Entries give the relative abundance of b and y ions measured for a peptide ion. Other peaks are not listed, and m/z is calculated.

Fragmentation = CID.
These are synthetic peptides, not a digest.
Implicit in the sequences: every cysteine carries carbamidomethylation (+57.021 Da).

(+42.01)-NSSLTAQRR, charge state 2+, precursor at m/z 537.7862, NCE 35
175.119	65	y1
244.093	23	b2
265.662	13	y4^2
316.185	23	y5^2
331.220	55	y2
416.243	46	y7^2
444.209	19	b4
459.279	100	y3
530.316	31	y4
545.257	12	b5
616.294	12	b6
631.363	33	y5
744.448	11	y6
831.480	3	y7
900.453	98	b8
918.512	87	y8

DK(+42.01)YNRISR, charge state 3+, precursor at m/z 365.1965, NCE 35
262.151	4	y2
266.172	3	y4^2
286.140	14	b2
323.193	14	y5^2
375.235	3	y3
404.725	100	y6^2
449.203	2	b3
489.778	2	y7^2

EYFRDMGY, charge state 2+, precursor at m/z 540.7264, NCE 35
182.081	68	y1
239.103	100	y2
293.113	14	b2
298.645	3	b4^2
321.139	6	y5^2
370.143	8	y3
394.673	14	y6^2
421.679	6	b6^2
440.182	5	b3
450.189	36	b7^2
476.205	6	y7^2
485.170	52	y4
596.283	5	b4
641.271	29	y5
711.310	6	b5
788.340	27	y6
842.350	19	b6
899.372	27	b7

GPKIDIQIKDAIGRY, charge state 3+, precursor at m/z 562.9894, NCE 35
254.648	1	y4^2
283.176	8	b3
312.689	3	b6^2
338.182	2	y2
347.680	1	y6^2
376.719	5	b7^2
395.204	15	y3
396.261	17	b4
411.727	10	y7^2
433.261	3	b8^2
468.269	13	y8^2
497.308	7	b9^2
508.288	39	y4
511.287	42	b5
532.298	10	y9^2
554.822	22	b10^2
579.325	33	y5
588.840	85	y10^2
590.340	13	b11^2
624.372	12	b6
646.354	34	y11^2
646.882	28	b12^2
675.393	3	b13^2
694.352	100	y6
702.896	100	y12^2
752.430	26	b7
753.444	12	b14^2
766.943	53	y13^2
815.470	2	y14^2
822.447	28	y7
865.514	30	b8
935.531	13	y8
993.609	2	b9

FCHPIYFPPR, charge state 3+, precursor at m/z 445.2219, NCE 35
175.119	5	y1
185.116	8	y3^2
258.650	12	y4^2
271.613	3	b4^2
272.172	11	y2
308.106	2	b2
328.155	28	b5^2
340.182	10	y5^2
369.224	100	y3
396.724	2	y6^2
409.686	26	b6^2
483.221	38	b7^2
513.780	4	y8^2
516.293	39	y4
531.747	3	b8^2
542.218	1	b4
593.795	11	y9^2
655.302	19	b5
679.356	67	y5
792.440	1	y6
818.365	17	b6
965.434	4	b7

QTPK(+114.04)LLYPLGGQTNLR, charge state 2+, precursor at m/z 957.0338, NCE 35
402.246	1	y3
503.294	3	y4
569.304	1	b4
616.343	2	y11^2
631.352	2	y5
682.388	1	b5
688.374	4	y6
745.395	13	y7
795.472	4	b6
842.481	100	y14^2
858.479	3	y8
869.978	1	b15^2
893.005	4	y15^2
955.532	5	y9
1118.595	46	y10
1168.672	1	b9
1225.694	1	b10
1231.679	17	y11
1344.763	10	y12
1683.954	2	y14

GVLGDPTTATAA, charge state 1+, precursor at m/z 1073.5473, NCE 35
442.230	1	b5
632.325	33	y7
640.330	13	b7
741.378	24	b8
747.352	2	y8
804.373	5	y9
812.415	72	b9
913.463	59	b10
917.457	15	y10
984.500	100	b11

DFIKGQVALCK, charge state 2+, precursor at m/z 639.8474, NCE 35
263.103	17	b2
307.143	14	y2
376.187	6	b3
420.228	9	y3
430.237	3	b8^2
452.258	22	y8^2
486.779	2	b9^2
491.265	15	y4
504.282	2	b4
508.800	16	y9^2
561.303	5	b5
566.795	2	b10^2
582.334	26	y10^2
590.333	12	y5
689.362	4	b6
718.392	5	y6
775.413	100	y7
788.430	7	b7
859.467	8	b8
903.508	38	y8
972.551	11	b9
1016.592	7	y9
1132.582	5	b10

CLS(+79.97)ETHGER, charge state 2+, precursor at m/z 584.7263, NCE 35
175.119	40	y1
249.625	9	y4^2
274.122	54	b2
300.148	5	y5^2
304.162	34	y2
361.183	100	y3
364.670	9	y6^2
433.149	19	b7^2
441.120	29	b3
448.169	82	y7^2
497.670	23	b8^2
498.242	79	y4
504.711	48	y8^2
570.163	44	b4
599.290	61	y5
671.211	4	b5
728.332	86	y6
808.270	25	b6
865.291	4	b7
895.331	44	y7
994.334	20	b8

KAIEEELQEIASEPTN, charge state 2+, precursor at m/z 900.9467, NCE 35
313.223	7	b3
331.161	55	y3
442.266	3	b4
460.204	6	y4
547.236	9	y5
571.309	2	b5
592.314	1	b10^2
618.273	29	y6
627.832	2	b11^2
671.348	1	b12^2
700.351	5	b6
731.357	12	y7
735.870	2	b13^2
784.396	2	b14^2
813.435	11	b7
834.920	6	b15^2
860.400	12	y8
941.494	16	b8
988.458	8	y9
1070.536	19	b9
1101.542	3	y10
1183.620	66	b10
1230.585	2	y11
1254.658	38	b11
1341.690	16	b12
1359.627	1	y12
1470.732	100	b13
1488.670	1	y13

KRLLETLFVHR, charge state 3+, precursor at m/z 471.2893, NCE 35
156.593	3	y2^2
175.119	25	y1
199.647	8	b3^2
206.127	5	y3^2
256.189	2	b4^2
279.661	22	y4^2
285.203	4	b2
312.178	31	y2
320.711	8	b5^2
336.203	10	y5^2
371.235	12	b6^2
386.727	14	y6^2
398.287	12	b3
411.246	62	y3
427.777	60	b7^2
451.248	31	y7^2
501.311	20	b8^2
507.790	21	y8^2
511.371	11	b4
550.845	12	b9^2
558.315	100	y4
564.332	7	y9^2
619.374	22	b10^2
640.414	24	b5
642.383	11	y10^2
671.399	11	y5
741.462	7	b6
772.446	5	y6
854.546	9	b7
1001.614	2	b8

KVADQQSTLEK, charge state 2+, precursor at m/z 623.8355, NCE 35
429.719	5	b8^2
474.735	8	y8^2
510.254	87	y9^2
542.293	29	b5
550.783	2	b10^2
559.788	1	y10^2
705.378	100	y6
948.463	14	y8
1019.500	9	y9
1100.558	13	b10

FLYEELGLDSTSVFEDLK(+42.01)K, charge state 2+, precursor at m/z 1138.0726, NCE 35
317.218	1	y2
424.223	2	b3
430.302	7	y3
545.329	20	y4
553.266	4	b4
655.827	3	y11^2
674.372	17	y5
682.308	10	b5
795.392	18	b6
797.422	2	y14^2
821.440	84	y6
852.414	18	b7
861.943	1	y15^2
920.509	26	y7
926.465	4	y16^2
965.498	36	b8
1007.541	49	y8
1065.020	2	b18^2
1080.525	23	b9
1108.589	26	y9
1167.557	7	b10
1195.620	51	y10
1268.604	7	b11
1310.647	100	y11
1355.637	4	b12
1423.731	27	y12
1454.705	10	b13
1480.753	89	y13
1593.837	24	y14
1601.773	4	b14
1722.880	9	y15
1730.816	5	b15
1845.843	3	b16
1851.922	2	y16
1958.927	3	b17